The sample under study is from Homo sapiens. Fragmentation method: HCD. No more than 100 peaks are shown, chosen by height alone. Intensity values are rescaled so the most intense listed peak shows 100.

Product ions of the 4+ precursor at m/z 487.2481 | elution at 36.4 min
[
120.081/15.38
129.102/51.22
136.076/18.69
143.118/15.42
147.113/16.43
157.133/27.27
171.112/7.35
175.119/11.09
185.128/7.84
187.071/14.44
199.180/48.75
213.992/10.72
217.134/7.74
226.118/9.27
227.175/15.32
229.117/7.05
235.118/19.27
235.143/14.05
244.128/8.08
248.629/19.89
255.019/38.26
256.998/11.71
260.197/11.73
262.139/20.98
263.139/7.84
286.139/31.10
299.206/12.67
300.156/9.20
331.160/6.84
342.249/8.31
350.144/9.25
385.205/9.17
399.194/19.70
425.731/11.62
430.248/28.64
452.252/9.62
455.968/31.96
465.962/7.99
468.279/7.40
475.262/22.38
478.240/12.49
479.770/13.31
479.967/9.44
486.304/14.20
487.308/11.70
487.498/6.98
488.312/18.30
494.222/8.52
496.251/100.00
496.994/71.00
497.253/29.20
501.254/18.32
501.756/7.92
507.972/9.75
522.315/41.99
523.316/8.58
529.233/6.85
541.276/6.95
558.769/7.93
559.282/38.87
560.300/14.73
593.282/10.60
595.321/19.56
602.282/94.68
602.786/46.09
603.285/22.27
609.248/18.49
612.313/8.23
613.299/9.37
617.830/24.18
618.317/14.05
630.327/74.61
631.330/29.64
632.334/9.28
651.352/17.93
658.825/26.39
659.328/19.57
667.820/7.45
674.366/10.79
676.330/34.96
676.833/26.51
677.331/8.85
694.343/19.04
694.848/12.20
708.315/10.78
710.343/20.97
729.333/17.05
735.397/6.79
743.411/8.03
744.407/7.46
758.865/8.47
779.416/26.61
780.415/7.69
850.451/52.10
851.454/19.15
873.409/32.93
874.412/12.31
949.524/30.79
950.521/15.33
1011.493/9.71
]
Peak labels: 147.11 (y1), 262.14 (y2), 399.19 (y3), 496.25 (y4), 248.63 (y4++), 595.32 (y5), 710.34 (y6), 873.41 (y7), 501.25 (y8++), 558.77 (y9++), 602.28 (y10++), 658.83 (y11++), 694.34 (y12++), 758.87 (y13++), 299.21 (b3), 430.25 (b4), 630.33 (b6), 743.41 (b7), 676.33 (b12++), 129.10 (y1-H2O), 244.13 (y2-H2O), 478.24 (y4-H2O), 593.28 (y10-H2O++), 541.28 (b5-H2O), 612.31 (b6-H2O), 613.30 (b6-NH3), 667.82 (b12-NH3++), 143.12 (internal GL-CO), 157.13 (internal AI-CO), 171.11 (internal GL), 185.13 (internal AI), 235.12 (internal PH), 331.16 (internal SDK), 350.14 (internal PHD), 494.22 (internal SDKY), 136.08 (imm Y), 497.25 (y4 M+1), 501.76 (y8++ M+1), 602.79 (y10++ M+1), 603.29 (y10++ M+2), 631.33 (b6 M+1), 632.33 (b6 M+2), 659.33 (y11++ M+1), 676.83 (b12++ M+1), 677.33 (b12++ M+2), 694.85 (y12++ M+1), 874.41 (y7 M+1)
Likeliest peptide: KGLMEAISDKYDVPHDK
Posterior probability: 0.99
Competing matches: -
Molecular formula: C85H136N22O28S
Bond coverage: 14 of 16